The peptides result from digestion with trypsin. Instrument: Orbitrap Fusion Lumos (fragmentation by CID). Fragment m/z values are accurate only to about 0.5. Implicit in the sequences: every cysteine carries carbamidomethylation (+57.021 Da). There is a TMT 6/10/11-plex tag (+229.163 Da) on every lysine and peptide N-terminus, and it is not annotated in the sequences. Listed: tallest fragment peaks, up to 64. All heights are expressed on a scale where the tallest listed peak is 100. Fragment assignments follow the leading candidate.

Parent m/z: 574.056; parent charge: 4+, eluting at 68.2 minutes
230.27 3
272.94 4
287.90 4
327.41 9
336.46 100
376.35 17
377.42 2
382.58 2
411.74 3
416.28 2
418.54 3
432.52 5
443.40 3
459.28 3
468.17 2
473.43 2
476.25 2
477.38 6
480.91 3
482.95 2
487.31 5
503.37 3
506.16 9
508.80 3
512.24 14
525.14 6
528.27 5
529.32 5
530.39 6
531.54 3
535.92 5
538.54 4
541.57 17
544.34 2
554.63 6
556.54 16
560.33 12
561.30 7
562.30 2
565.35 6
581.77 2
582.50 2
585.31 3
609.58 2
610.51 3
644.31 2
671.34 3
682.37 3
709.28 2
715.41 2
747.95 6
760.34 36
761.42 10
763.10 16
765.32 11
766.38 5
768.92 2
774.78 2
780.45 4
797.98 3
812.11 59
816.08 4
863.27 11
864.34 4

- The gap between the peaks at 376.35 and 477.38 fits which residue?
  The step is 101.03; threonine (T) has residue mass 101.05 and matches it.

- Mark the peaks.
  376.35 [y1], 477.38 [y2], 671.34 [y4], 336.46 [y4(2+)], 760.34 [b5], 812.11 [b13(2+)], 556.54 [y3-H2O], 763.10 [b13-H3PO4(2+)], 377.42 [y1 M+1], 761.42 [b5 M+1]

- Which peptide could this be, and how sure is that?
  1) NDMAVPT(+79.97)PPPPPVPPTK (prob. 0.99)

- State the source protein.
  Mediator of RNA polymerase II transcription subunit 15 (MED15, Q96RN5), residues 597 to 613.

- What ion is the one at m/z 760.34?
  Ion b5 is the peak at m/z 760.34: the first 5 residues (NDMAV), charge 1+.